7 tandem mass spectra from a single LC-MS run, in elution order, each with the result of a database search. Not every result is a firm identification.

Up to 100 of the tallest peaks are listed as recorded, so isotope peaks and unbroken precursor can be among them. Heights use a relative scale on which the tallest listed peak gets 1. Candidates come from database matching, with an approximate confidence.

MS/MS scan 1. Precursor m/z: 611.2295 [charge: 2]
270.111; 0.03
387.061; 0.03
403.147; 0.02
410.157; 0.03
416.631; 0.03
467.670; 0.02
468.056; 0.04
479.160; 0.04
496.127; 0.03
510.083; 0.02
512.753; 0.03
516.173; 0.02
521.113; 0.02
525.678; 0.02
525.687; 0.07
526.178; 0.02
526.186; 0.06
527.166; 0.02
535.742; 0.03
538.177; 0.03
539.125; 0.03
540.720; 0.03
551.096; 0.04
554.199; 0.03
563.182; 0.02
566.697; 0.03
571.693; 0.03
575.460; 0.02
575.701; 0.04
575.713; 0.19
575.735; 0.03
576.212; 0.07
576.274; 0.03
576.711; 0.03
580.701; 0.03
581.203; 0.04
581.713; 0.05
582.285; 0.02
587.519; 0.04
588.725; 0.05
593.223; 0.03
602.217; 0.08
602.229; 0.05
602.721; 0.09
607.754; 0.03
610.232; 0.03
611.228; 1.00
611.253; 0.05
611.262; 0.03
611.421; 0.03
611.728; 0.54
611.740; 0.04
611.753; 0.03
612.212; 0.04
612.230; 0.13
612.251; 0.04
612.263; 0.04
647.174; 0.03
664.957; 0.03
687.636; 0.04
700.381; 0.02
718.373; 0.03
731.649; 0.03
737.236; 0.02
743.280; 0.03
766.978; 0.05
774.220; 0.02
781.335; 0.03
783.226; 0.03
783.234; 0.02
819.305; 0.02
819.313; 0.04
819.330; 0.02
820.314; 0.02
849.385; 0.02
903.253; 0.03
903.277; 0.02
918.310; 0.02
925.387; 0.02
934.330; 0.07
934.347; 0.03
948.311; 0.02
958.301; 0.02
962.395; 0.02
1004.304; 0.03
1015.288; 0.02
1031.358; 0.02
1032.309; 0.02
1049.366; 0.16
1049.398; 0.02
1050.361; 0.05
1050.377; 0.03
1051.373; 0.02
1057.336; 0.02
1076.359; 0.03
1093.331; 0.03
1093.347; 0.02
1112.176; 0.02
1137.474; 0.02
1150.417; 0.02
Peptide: ATDDY[+79.9663]HYEK (confidence 0.99)
Modified residues: phosphorylation on Y5
Monoisotopic mass: 1220.4387 Da
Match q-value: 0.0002
Protein: Splicing factor C9orf78 (C9orf78, Q9NZ63)
Location: 273-281
Neutral mass: 1220.444 Da
Fragment ions: 270.11 is b3-H2O, 403.15 is b4, 410.16 is y5++, 467.67 is y6++, 496.13 is internal DY[+79.9663]H, 516.17 is y7-H2O++, 538.18 is b8++, 566.70 is y8-H2O++, 575.71 is y8++, 576.21 is y8++ isotope, 576.27 is y4, 576.71 is y8++ 2nd isotope, 602.22 is prec-H2O++, 602.72 is prec-NH3++, 611.23 is prec++, 783.23 is b6, 819.31 is y5, 820.31 is y5 isotope, 934.33 is y6, 1031.36 is y7-H2O, 1049.37 is y7, 1050.36 is y7 isotope, 1050.38 is y7 isotope, 1051.37 is y7 2nd isotope, 1057.34 is b8-H2O, 1150.42 is y8

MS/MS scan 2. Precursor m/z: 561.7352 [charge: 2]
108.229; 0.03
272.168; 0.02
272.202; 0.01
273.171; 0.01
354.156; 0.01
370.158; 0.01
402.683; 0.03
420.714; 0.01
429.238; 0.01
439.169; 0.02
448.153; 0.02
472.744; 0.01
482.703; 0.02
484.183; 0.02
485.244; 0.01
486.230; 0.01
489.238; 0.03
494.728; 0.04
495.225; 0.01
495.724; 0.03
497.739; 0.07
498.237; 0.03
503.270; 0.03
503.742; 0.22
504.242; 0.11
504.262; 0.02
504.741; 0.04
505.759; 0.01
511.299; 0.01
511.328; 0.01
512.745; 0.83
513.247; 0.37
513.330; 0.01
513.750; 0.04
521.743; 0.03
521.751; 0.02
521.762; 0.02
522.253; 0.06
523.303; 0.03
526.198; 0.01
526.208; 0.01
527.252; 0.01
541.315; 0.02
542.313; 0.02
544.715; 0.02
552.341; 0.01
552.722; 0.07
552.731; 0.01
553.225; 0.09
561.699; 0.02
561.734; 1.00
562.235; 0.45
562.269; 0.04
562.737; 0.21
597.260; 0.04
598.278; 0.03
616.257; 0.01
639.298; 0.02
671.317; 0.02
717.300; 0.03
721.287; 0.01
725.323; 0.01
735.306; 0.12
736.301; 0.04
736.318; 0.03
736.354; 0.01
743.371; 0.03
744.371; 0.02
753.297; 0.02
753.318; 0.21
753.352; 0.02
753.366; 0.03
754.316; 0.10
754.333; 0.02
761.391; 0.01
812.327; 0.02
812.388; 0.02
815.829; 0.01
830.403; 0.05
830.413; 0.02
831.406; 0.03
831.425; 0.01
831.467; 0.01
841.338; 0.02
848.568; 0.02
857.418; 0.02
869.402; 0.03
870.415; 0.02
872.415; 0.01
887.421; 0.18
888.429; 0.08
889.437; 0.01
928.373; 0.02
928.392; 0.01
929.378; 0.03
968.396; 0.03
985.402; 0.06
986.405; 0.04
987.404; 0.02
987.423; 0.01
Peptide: HGSSDISS[+79.9663]PR (confidence 0.95)
Modified residues: phosphorylation on S8
Monoisotopic mass: 1121.4503 Da
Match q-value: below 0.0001
Protein: BUD13 homolog (BUD13, Q9BRD0)
Location: 233-242
Neutral mass: 1121.456 Da
Fragment ions: 272.17 is y2, 439.17 is y3, 484.18 is b5, 512.75 is prec-H3PO4++, 513.25 is prec-H3PO4++ isotope, 513.75 is prec-H3PO4++ 2nd isotope, 526.20 is y4, 541.32 is y5-H3PO4, 552.73 is prec-H2O++, 553.23 is prec-NH3++, 561.73 is prec++, 562.24 is prec++ isotope, 562.74 is prec++ 2nd isotope, 597.26 is b6, 639.30 is y5, 743.37 is y7-H3PO4, 744.37 is y7-H3PO4 isotope, 753.32 is b8-H3PO4, 754.32 is b8-H3PO4 isotope, 830.40 is y8-H3PO4, 831.41 is y8-H3PO4 isotope, 841.34 is y7, 887.42 is y9-H3PO4, 888.43 is y9-H3PO4 isotope, 889.44 is y9-H3PO4 2nd isotope, 928.37 is y8, 985.40 is y9, 986.41 is y9 isotope, 987.40 is y9 2nd isotope

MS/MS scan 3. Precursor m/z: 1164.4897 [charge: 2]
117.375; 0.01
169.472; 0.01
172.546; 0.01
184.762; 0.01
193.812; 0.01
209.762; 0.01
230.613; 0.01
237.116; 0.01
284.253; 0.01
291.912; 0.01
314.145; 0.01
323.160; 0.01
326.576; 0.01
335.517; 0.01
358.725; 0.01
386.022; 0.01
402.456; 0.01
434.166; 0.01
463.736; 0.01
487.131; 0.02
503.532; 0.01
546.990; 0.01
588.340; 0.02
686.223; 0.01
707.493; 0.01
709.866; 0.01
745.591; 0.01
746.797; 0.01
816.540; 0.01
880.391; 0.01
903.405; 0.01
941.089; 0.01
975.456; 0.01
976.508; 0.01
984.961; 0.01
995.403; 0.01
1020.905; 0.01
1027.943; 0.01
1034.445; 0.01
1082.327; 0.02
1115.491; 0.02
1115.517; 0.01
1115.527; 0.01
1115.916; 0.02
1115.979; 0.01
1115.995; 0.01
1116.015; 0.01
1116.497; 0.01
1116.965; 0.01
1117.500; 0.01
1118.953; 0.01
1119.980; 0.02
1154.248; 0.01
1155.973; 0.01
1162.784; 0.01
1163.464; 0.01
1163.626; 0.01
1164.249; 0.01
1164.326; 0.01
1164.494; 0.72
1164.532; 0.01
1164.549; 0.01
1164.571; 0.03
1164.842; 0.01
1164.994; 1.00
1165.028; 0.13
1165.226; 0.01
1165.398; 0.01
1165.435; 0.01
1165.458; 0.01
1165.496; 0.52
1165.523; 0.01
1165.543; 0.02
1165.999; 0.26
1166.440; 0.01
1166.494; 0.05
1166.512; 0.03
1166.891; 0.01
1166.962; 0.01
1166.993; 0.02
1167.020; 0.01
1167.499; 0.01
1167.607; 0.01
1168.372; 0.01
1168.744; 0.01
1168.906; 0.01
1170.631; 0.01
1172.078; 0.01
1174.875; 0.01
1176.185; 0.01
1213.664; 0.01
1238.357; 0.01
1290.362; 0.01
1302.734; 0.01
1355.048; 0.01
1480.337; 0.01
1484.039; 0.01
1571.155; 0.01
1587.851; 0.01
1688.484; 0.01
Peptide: VS[+79.9663]TLAGPSSDDENEEESKPEK (confidence 0.20) / VST[+79.9663]LAGPSSDDENEEESKPEK (confidence 0.20) / VSTLAGPSS[+79.9663]DDENEEESKPEK (confidence 0.10) / VSTLAGPS[+79.9663]SDDENEEESKPEK (confidence 0.05)
Neutral mass: 2326.965 Da
Fragment ions (best match): 588.34 is y5, 880.39 is b9, 975.46 is y8, 995.40 is b10, 1115.49 is prec-H3PO4++, 1155.97 is prec-NH3++, 1164.49 is prec++

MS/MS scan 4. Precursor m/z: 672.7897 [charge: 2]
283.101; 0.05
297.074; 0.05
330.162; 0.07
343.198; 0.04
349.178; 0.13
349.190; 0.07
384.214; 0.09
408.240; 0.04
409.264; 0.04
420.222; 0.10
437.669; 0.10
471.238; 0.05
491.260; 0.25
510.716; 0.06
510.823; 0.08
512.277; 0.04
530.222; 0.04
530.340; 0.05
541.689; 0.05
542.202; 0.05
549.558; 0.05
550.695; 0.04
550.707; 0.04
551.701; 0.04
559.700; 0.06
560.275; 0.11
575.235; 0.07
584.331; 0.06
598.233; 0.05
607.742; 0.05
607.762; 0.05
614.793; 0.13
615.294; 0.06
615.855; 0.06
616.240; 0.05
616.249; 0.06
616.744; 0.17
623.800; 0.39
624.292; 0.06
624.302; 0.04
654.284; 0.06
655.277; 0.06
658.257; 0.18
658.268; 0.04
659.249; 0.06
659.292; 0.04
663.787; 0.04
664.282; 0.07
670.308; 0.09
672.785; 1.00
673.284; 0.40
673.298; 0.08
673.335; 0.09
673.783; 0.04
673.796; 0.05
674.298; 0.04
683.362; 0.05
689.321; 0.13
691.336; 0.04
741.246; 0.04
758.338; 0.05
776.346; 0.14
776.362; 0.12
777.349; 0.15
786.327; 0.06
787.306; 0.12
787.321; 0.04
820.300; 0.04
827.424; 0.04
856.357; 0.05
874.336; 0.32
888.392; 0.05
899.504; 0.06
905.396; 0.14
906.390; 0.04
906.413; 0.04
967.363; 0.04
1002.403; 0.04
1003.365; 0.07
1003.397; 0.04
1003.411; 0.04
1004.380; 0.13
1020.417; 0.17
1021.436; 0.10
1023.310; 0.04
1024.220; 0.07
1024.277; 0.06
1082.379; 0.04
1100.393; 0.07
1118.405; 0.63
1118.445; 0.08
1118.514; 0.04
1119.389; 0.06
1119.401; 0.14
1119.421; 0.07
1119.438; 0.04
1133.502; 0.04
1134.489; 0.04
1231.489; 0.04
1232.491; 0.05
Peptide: LLDESES[+79.9663]AASSR (confidence 0.98)
Modified residues: phosphorylation on S7
Monoisotopic mass: 1343.5606 Da
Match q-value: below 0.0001
Protein: Mesoderm induction early response protein 1 (MIER1, Q8N108)
Location: 363-374
Neutral mass: 1343.565 Da
Fragment ions: 420.22 is y4, 437.67 is y8++, 491.26 is y5, 510.72 is y10-H3PO4++, 550.70 is y10-H2O++, 559.70 is y10++, 560.28 is y6-H3PO4, 607.74 is y11-NH3++, 616.25 is y11++, 623.80 is prec-H3PO4++, 624.30 is prec-H3PO4++ isotope, 658.26 is y6, 663.79 is prec-H2O++, 664.28 is prec-NH3++, 689.32 is y7-H3PO4, 776.36 is y8-H3PO4, 787.31 is y7, 874.34 is y8, 905.40 is y9-H3PO4, 1003.37 is y9, 1020.42 is y10-H3PO4, 1100.39 is y10-H2O, 1118.41 is y10, 1133.50 is y11-H3PO4, 1231.49 is y11, 1232.49 is y11 isotope

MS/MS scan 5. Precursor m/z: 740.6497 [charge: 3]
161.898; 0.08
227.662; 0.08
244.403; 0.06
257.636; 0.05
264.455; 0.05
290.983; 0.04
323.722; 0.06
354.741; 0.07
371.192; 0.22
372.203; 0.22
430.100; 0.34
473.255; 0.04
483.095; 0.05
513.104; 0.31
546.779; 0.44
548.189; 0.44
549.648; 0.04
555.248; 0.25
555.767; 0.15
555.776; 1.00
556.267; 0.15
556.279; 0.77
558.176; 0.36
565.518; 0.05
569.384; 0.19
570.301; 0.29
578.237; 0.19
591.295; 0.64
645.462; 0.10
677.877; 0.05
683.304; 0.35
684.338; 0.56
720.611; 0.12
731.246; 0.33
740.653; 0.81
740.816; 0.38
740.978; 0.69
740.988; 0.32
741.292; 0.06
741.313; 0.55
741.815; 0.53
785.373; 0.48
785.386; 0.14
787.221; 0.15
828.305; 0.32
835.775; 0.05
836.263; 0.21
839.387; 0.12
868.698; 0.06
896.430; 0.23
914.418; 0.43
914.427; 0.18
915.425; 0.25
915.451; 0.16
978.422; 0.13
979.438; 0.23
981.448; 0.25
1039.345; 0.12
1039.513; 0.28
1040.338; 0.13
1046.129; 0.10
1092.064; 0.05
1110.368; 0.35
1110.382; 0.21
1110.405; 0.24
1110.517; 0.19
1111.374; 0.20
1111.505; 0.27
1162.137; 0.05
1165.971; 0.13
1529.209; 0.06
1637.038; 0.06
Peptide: EHLDDY[+79.9663]GEAPVETDGEHVK (confidence 0.90)
Modified residues: phosphorylation on Y6
Monoisotopic mass: 2218.9056 Da
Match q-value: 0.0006
Protein: Ski-like protein (SKIL, P12757)
Location: 52-70
Neutral mass: 2218.927 Da
Fragment ions: 430.10 is internal Y[+79.9663]GE, 555.78 is y10++, 556.28 is y10++ isotope, 591.30 is y11++, 684.34 is y6, 785.39 is y7, 914.42 is y8, 915.43 is y8 isotope, 1039.35 is b8, 1110.38 is b9

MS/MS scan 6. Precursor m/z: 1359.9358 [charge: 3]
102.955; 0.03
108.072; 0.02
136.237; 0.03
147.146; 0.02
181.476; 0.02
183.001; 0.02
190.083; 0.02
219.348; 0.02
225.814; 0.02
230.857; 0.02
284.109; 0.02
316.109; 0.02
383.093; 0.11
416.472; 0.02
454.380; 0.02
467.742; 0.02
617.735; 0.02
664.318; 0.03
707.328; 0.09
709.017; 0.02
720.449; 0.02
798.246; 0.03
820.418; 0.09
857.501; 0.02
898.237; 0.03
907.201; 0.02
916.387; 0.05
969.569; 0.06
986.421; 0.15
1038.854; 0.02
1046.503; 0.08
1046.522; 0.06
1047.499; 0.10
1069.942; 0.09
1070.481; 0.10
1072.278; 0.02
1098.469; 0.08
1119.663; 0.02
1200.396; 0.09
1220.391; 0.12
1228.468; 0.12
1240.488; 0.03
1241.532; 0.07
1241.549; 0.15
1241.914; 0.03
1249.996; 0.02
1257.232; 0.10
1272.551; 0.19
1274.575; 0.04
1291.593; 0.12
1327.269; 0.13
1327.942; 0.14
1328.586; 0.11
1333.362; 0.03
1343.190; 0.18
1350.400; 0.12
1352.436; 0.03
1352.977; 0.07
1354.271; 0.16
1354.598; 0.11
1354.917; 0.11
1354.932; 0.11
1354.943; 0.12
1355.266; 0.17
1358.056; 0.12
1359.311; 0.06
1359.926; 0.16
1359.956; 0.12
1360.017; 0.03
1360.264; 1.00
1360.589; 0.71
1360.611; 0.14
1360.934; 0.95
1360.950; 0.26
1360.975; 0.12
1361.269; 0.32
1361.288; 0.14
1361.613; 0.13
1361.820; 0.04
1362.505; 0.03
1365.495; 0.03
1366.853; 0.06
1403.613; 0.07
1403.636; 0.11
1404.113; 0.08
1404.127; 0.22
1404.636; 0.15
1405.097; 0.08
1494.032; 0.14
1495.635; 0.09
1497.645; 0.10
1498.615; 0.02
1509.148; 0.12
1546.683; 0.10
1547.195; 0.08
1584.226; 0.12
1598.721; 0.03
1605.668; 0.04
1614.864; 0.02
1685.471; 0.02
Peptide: NVQQDNSEAGTQPQVQTDAQQTSQS[+79.9663]PPSPELTSEENK (confidence 0.45) / NVQQDNSEAGTQPQVQTDAQQTS[+79.9663]QSPPSPELTSEENK (confidence 0.05) / NVQQDNSEAGTQPQVQTDAQQTSQSPPS[+79.9663]PELTSEENK (confidence 0.05)
Neutral mass: 4076.786 Da
Fragment ions (best match): 383.09 is internal SQS[+79.9663], 664.32 is y12++, 707.33 is y6, 820.42 is y7, 986.42 is b9, 1046.50 is y9, 1047.50 is y9 isotope, 1241.53 is y22++, 1272.55 is b12, 1327.27 is prec-H3PO4+++, 1354.27 is prec-NH3+++, 1354.60 is prec-NH3+++ isotope, 1354.93 is prec-NH3+++ 2nd isotope, 1354.94 is prec-NH3+++ 2nd isotope, 1355.27 is prec-NH3+++ 3rd isotope, 1359.93 is prec+++, 1403.61 is y25++, 1404.11 is y25++ isotope, 1497.65 is b14, 1509.15 is y27-H2O++, 1546.68 is y28++, 1547.20 is y28++ isotope, 1605.67 is y14-NH3

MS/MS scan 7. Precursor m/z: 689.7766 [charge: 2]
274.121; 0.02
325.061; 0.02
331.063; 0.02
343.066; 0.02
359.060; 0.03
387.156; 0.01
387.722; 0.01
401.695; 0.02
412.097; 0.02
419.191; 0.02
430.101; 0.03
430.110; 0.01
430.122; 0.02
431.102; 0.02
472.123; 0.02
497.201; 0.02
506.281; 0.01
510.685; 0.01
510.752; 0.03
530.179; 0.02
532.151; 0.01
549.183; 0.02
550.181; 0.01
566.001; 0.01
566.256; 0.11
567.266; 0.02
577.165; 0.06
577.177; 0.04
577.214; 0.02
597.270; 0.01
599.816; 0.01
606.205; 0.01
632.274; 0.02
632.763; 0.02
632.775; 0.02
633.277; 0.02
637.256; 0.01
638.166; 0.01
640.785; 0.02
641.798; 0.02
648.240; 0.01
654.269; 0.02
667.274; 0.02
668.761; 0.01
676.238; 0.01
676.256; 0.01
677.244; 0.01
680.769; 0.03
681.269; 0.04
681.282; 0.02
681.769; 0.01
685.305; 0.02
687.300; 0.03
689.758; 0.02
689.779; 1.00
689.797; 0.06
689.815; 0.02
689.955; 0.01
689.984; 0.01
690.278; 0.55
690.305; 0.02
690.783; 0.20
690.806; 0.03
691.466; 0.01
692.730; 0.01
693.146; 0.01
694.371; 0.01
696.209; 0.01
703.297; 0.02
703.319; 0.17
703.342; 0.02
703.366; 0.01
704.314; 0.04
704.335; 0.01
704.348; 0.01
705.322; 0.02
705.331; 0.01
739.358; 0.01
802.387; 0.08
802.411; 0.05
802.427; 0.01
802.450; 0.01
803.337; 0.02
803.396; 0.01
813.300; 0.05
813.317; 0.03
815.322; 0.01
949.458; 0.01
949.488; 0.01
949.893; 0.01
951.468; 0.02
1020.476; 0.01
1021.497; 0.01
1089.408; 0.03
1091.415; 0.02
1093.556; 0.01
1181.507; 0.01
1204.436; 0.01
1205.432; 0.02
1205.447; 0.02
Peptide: DY[+79.9663]AFVHFEDR (confidence 0.99)
Modified residues: phosphorylation on Y2
Monoisotopic mass: 1377.5391 Da
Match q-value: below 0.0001
Protein: Heterogeneous nuclear ribonucleoprotein R (HNRNPR, O43390)
Location: 375-384
Neutral mass: 1377.539 Da
Fragment ions: 331.06 is a2, 359.06 is b2, 401.70 is y6++, 412.10 is b3-H2O, 419.19 is y3, 430.10 is b3, 431.10 is b3 isotope, 510.75 is y8++, 566.26 is y4, 577.17 is b4, 632.27 is y9++, 632.78 is y9++ isotope, 633.28 is y9++ 2nd isotope, 640.79 is prec-H3PO4++, 648.24 is a5, 676.24 is b5, 680.77 is prec-H2O++, 681.27 is prec-NH3++, 681.77 is prec-NH3++ isotope, 685.31 is y5-H2O, 689.78 is prec++, 703.32 is y5, 802.39 is y6, 813.30 is b6, 949.46 is y7, 1020.48 is y8, 1089.41 is b8, 1204.44 is b9

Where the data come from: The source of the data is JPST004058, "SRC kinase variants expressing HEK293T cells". Organism of origin: Homo sapiens. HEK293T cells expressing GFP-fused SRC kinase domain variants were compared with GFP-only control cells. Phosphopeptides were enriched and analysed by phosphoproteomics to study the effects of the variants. Sample details: strain: HEK293T; material: cell lysate; extract: TiO2 phosphopeptide enrichment. The digest was prepared with trypsin.